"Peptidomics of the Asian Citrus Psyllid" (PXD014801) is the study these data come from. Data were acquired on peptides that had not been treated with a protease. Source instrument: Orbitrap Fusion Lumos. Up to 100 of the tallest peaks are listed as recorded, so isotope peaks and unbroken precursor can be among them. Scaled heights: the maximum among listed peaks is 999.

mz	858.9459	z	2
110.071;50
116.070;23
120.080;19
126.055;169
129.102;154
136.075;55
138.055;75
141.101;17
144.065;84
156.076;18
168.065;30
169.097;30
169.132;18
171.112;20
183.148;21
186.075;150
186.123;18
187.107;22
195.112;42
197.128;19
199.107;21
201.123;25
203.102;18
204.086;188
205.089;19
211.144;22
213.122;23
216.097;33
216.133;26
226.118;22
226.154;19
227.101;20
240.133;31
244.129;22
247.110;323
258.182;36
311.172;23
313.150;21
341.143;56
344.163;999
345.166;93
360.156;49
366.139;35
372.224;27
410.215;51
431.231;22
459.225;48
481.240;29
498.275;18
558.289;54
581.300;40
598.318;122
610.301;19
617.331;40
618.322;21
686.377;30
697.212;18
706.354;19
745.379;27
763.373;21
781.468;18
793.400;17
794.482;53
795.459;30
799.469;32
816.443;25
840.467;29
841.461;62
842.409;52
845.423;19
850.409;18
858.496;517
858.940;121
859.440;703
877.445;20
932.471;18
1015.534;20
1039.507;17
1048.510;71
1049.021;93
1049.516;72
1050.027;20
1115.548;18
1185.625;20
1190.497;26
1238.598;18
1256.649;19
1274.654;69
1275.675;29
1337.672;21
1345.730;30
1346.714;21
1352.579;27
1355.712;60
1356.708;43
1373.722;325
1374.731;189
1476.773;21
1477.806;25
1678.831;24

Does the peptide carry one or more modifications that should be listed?
No reportable modification.

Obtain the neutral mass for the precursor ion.
The value is 1715.877 Da, the product of (m/z − 1.00728) and 2.

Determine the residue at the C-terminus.
That is methionine (M).

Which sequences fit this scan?
SKNIDKLSETSAVPPM
Probability: 0.98

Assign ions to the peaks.
VP-CO internal = 169.13, AV internal = 171.11, PP internal = 195.11, VP internal = 197.13, b2-NH3 = 199.11, LS internal = 201.12, b2 = 216.13, DK internal = 244.13, y2 = 247.11, b3-NH3 = 313.15, y3 = 344.16, y3+i = 345.17, b5 = 558.29, b6 = 686.38, b7 = 799.47, precursor²⁺ = 858.94, b9 = 1015.53, b11-H2O = 1185.63, b12-H2O = 1256.65, b12 = 1274.65, a13 = 1345.73, b13-H2O = 1355.71, b13-H2O+i = 1356.71, b13 = 1373.72, b13+i = 1374.73

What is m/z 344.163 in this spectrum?
m/z 344.163 is assigned as y3, that is, the last 3 residues (PPM), charge 1+.

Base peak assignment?
For m/z 344.163, the assignment is y3: the last 3 residues (PPM), charge 1+.

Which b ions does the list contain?
b2, b5, b6, b7, b9, b12 and b13.

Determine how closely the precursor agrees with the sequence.
The mass error is +0.5 ppm, as the calculated m/z is 858.9455.